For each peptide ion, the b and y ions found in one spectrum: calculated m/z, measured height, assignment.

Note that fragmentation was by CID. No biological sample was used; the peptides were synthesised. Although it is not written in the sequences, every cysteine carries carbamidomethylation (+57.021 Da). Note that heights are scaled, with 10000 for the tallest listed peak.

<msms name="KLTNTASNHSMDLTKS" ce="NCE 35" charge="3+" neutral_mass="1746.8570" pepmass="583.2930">
<MZ>224.642 234.145 242.186 335.193 343.234 448.277 457.277 459.721 484.251 516.743 527.767 558.325 560.259 563.304 593.288 595.777 629.362 646.301 650.801 694.344 703.322 707.343 716.394 753.846 757.867 781.376 810.388 821.914 830.437 918.435 967.496 1119.510</MZ>
<RelativeIntensity>100 700 300 400 300 1500 200 600 1200 300 1801 300 600 800 400 200 400 200 5400 4299 800 3501 300 5698 10000 2100 7500 1500 800 300 200 200</RelativeIntensity>
<label>"y4(2+)" "y2" "b2" "y3" "b3" "y4" "b4" "y8(2+)" "b9(2+)" "y9(2+)" "b10(2+)" "b5" "y10(2+)" "y5" "b11(2+)" "y11(2+)" "b6" "y12(2+)" "b12(2+)" "y6" "y13(2+)" "b13(2+)" "b7" "y14(2+)" "b14(2+)" "y7" "y15(2+)" "b15(2+)" "b8" "y8" "b9" "y10"</label>
</msms>

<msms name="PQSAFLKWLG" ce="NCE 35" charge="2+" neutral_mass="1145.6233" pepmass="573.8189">
<MZ>189.123 226.119 313.151 375.203 384.188 386.721 461.263 479.761 503.298 525.293 531.256 536.303 616.382 644.340 763.450 772.435 834.487 921.519 958.515 1049.578</MZ>
<RelativeIntensity>700 3401 1300 1300 1100 100 1600 2900 2800 600 2400 10000 1700 5801 1300 2900 600 5298 1200 300</RelativeIntensity>
<label>"y2" "b2" "b3" "y3" "b4" "b7(2+)" "y8(2+)" "b8(2+)" "y4" "y9(2+)" "b5" "b9(2+)" "y5" "b6" "y6" "b7" "y7" "y8" "b8" "y9"</label>
</msms>

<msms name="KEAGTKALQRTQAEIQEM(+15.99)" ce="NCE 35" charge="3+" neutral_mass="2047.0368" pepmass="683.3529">
<MZ>295.096 423.154 536.238 542.317 615.346 656.870 665.281 692.389 736.318 756.910 799.467 813.452 860.438 877.481 895.957 942.003 960.478</MZ>
<RelativeIntensity>500 300 300 300 100 900 400 300 100 2100 500 5400 200 10000 700 7598 1899</RelativeIntensity>
<label>"y2" "y3" "y4" "b10(2+)" "b6" "b12(2+)" "y5" "b13(2+)" "y6" "b14(2+)" "b8" "b15(2+)" "y15(2+)" "b16(2+)" "y16(2+)" "b17(2+)" "y17(2+)"</label>
</msms>

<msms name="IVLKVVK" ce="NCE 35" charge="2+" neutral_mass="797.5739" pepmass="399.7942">
<MZ>147.113 213.160 246.181 293.718 326.244 343.252 345.250 473.345 553.407 586.429 652.476 685.497</MZ>
<RelativeIntensity>300 2100 100 200 100 700 300 700 200 10000 1100 1300</RelativeIntensity>
<label>"y1" "b2" "y2" "y5(2+)" "b3" "y6(2+)" "y3" "y4" "b5" "y5" "b6" "y6"</label>
</msms>

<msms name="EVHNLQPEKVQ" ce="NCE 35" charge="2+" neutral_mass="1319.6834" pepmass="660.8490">
<MZ>246.145 366.177 374.240 474.233 480.220 503.282 538.280 546.793 587.814 593.304 596.328 600.335 721.363 728.394 841.478 947.458 955.521 1075.553 1174.621</MZ>
<RelativeIntensity>800 1000 600 600 600 200 1400 5601 6802 2600 4600 10000 7402 1000 1000 1200 1801 1400 1600</RelativeIntensity>
<label>"y2" "b3" "y3" "b8(2+)" "b4" "y4" "b9(2+)" "y9(2+)" "b10(2+)" "b5" "y10(2+)" "y5" "b6" "y6" "y7" "b8" "y8" "b9" "b10"</label>
</msms>

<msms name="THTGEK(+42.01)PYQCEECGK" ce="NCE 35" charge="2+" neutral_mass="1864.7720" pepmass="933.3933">
<MZ>340.162 364.165 397.183 493.208 526.226 542.757 622.250 622.772 670.784 696.331 763.816 782.281 814.340 831.830 860.341 882.869 910.339 956.447 1073.403 1084.506 1170.455 1244.536 1340.561 1373.579 1469.604 1502.622 1526.625 1627.673 1662.652</MZ>
<RelativeIntensity>500 500 100 400 700 300 300 200 400 4800 200 1200 2000 300 200 600 900 700 300 1100 10000 300 2000 400 300 700 2500 2300 200</RelativeIntensity>
<label>"b3" "y3" "b4" "y4" "b5" "b9(2+)" "y5" "b10(2+)" "y10(2+)" "b6" "y12(2+)" "y6" "y13(2+)" "b13(2+)" "b14(2+)" "y14(2+)" "y7" "b8" "y8" "b9" "y9" "b10" "y10" "b11" "y11" "b12" "y12" "y13" "b13"</label>
</msms>

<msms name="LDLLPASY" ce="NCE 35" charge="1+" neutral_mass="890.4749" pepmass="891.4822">
<MZ>269.113 340.150 342.202 437.203 455.286 550.287 552.339 623.376 710.408 778.398</MZ>
<RelativeIntensity>400 200 600 10000 500 800 300 1000 2600 100</RelativeIntensity>
<label>"y2" "y3" "b3" "y4" "b4" "y5" "b5" "b6" "b7" "y7"</label>
</msms>

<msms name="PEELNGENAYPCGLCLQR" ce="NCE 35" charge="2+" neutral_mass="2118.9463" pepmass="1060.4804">
<MZ>356.145 469.229 576.292 583.272 746.398 769.336 883.379 906.428 954.416 1003.481 1117.480 1166.545 1237.582 1351.625 1374.563 1480.667 1537.689 1544.669 1651.732 1764.816 1945.842</MZ>
<RelativeIntensity>200 300 500 200 500 200 300 200 500 10000 1200 2000 600 1000 100 100 600 200 400 100 200</RelativeIntensity>
<label>"b3" "b4" "y4" "b5" "y6" "b7" "b8" "y7" "b9" "y8" "b10" "y9" "y10" "y11" "b12" "y12" "y13" "b14" "y14" "y15" "b17"</label>
</msms>

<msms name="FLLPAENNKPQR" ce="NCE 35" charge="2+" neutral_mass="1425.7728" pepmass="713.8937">
<MZ>261.160 374.244 400.230 443.230 471.297 478.749 514.282 527.275 528.325 542.334 562.809 583.817 626.838 640.359 642.368 671.376 756.411 885.454 899.462 956.491 1027.557 1053.544 1166.628 1252.668</MZ>
<RelativeIntensity>1099 439 1758 330 220 439 439 10000 549 220 110 3296 220 769 439 1538 659 659 220 439 439 4834 330 110</RelativeIntensity>
<label>"b2" "b3" "y3" "y7(2+)" "b4" "y8(2+)" "b9(2+)" "y9(2+)" "y4" "b5" "b10(2+)" "y10(2+)" "b11(2+)" "y11(2+)" "y5" "b6" "y6" "y7" "b8" "y8" "b9" "y9" "y10" "b11"</label>
</msms>

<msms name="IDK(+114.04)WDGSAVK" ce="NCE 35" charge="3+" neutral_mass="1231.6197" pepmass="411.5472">
<MZ>147.113 159.113 202.629 229.118 231.140 236.132 246.181 288.653 317.218 329.171 381.693 386.685 404.250 458.712 461.272 471.256 494.230 502.762 543.764 560.275 576.299 657.336 762.378 772.362</MZ>
<RelativeIntensity>600 400 200 2400 300 600 400 1500 1500 5000 1200 10000 1200 400 6699 1000 2700 6499 1100 9102 5298 1000 300 200</RelativeIntensity>
<label>"y1" "y3(2+)" "y4(2+)" "b2" "y5(2+)" "b3(2+)" "y2" "y6(2+)" "y3" "b4(2+)" "y7(2+)" "b5(2+)" "y4" "b7(2+)" "y5" "b3" "b8(2+)" "y8(2+)" "b9(2+)" "y9(2+)" "y6" "b4" "y7" "b5"</label>
</msms>

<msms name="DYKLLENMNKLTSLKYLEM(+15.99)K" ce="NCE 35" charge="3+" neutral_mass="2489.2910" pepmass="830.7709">
<MZ>260.642 279.098 294.148 317.184 407.193 423.191 438.727 470.762 504.247 514.278 520.277 536.275 561.268 564.802 621.344 625.316 633.361 681.858 685.392 699.338 732.382 742.413 762.403 775.898 807.933 864.955 876.446 896.487 929.476 940.517 978.019 986.018 1007.487 1027.549 1034.561 1042.560 1099.082 1106.608 1121.530 1128.597 1172.600 1188.139 1241.681 1249.625 1362.709 1369.776 1550.788 1663.872</MZ>
<RelativeIntensity>172 172 1207 345 690 690 345 690 345 862 2585 1035 345 517 862 690 1724 1379 1724 3103 1897 2241 2759 2241 2069 4312 1035 1552 4482 1552 1379 10000 862 1897 3621 9653 6035 1379 862 2069 1379 345 517 517 172 345 172 172</RelativeIntensity>
<label>"b4(2+)" "b2" "y2" "b5(2+)" "b3" "y3" "b7(2+)" "y7(2+)" "b8(2+)" "y8(2+)" "b4" "y4" "b9(2+)" "y9(2+)" "y10(2+)" "b10(2+)" "b5" "b11(2+)" "y11(2+)" "y5" "b12(2+)" "y12(2+)" "b6" "b13(2+)" "y13(2+)" "y14(2+)" "b7" "b15(2+)" "y15(2+)" "y7" "b16(2+)" "y16(2+)" "b8" "y8" "b17(2+)" "y17(2+)" "b18(2+)" "y18(2+)" "b9" "y9" "b19(2+)" "y19(2+)" "y10" "b10" "b11" "y11" "b13" "b14"</label>
</msms>

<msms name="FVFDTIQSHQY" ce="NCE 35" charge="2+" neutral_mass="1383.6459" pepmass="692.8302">
<MZ>247.144 310.140 394.213 447.199 496.228 509.239 534.231 538.264 569.762 602.293 610.287 619.296 662.289 723.371 775.373 851.430 876.421 938.462 991.448 1075.521 1138.516</MZ>
<RelativeIntensity>800 200 300 800 100 400 1300 100 2200 10000 2400 300 2100 700 600 600 800 900 1000 400 2900</RelativeIntensity>
<label>"b2" "y2" "b3" "y3" "y8(2+)" "b4" "y4" "b9(2+)" "y9(2+)" "b10(2+)" "b5" "y10(2+)" "y5" "b6" "y6" "b7" "y7" "b8" "y8" "b9" "y9"</label>
</msms>

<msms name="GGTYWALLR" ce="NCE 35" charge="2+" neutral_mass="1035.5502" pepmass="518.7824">
<MZ>175.119 288.203 379.161 401.287 411.237 461.761 472.324 490.272 565.241 636.278 658.404 749.362 821.467 862.446</MZ>
<RelativeIntensity>1250 5625 1875 3125 1250 1250 6875 1875 3125 1875 10000 3750 1250 2500</RelativeIntensity>
<label>"y1" "y2" "b4" "y3" "y6(2+)" "y7(2+)" "y4" "y8(2+)" "b5" "b6" "y5" "b7" "y6" "b8"</label>
</msms>